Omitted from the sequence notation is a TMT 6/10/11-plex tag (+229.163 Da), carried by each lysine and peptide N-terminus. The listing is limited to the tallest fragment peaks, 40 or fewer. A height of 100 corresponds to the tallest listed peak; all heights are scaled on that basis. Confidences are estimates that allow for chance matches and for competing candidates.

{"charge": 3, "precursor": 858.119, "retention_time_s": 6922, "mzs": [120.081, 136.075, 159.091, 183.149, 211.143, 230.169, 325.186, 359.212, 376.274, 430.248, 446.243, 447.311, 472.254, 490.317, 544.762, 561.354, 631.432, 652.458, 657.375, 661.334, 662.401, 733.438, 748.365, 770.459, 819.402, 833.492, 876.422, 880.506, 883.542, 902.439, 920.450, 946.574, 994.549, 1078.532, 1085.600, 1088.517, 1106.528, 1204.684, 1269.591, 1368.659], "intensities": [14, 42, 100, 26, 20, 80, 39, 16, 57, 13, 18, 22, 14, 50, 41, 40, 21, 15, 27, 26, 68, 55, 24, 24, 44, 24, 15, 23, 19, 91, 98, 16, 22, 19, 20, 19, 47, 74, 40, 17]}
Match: TDTNSATWYVPLNFATANK
Confidence in the match: very strong, 99%
Alternatives: none
Modified residues: only the fixed ones
Calculated monoisotopic mass: 2571.3375 Da
Share of listed intensity explained: 81%
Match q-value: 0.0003
Species: Drosophila melanogaster
Precursor neutral mass: 2571.335 Da
Order not fixed by the main ion series: T1-D2, T3-N4, P11-L12
Matched peaks: 376.274 y1, 490.317 y2, 561.354 y3, 662.401 y4, 733.438 y5, 880.506 y6, 994.549 y7, 1204.684 y9, 446.243 b2, 661.334 b4, 748.365 b5, 819.402 b6, 920.450 b7, 1106.528 b8, 1269.591 b9, 1368.659 b10, 902.439 b7-H2O, 1088.517 b8-H2O, 1078.532 a8, 183.149 PL-CO internal, 211.143 PL internal, 325.186 PLN internal, 472.254 PLNF internal, 120.081 Imm-F, 136.075 Imm-Y, 159.091 Imm-W, 230.169 whole tag
Probably mixed in: EALNLISDAIAK (2+, m/z 858.52): 430.248 b2, 447.311 y2, 631.432 y4, 657.375 b4, 770.459 b5, 833.492 y6, 883.542 b6, 946.574 y7, 1085.600 b8

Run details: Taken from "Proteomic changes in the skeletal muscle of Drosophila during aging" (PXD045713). Source species: Drosophila melanogaster. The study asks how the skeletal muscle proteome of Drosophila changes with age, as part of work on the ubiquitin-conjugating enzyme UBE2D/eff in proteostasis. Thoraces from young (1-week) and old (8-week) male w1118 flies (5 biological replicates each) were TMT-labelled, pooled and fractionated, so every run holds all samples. Sample conditions: run type: fraction series; strain: w1118; material: thorax (skeletal muscle), male; mixed conditions: age 1 week and 8 weeks; fraction: 4. Digestion of the proteins employed trypsin. These are HCD spectra acquired on Orbitrap Fusion.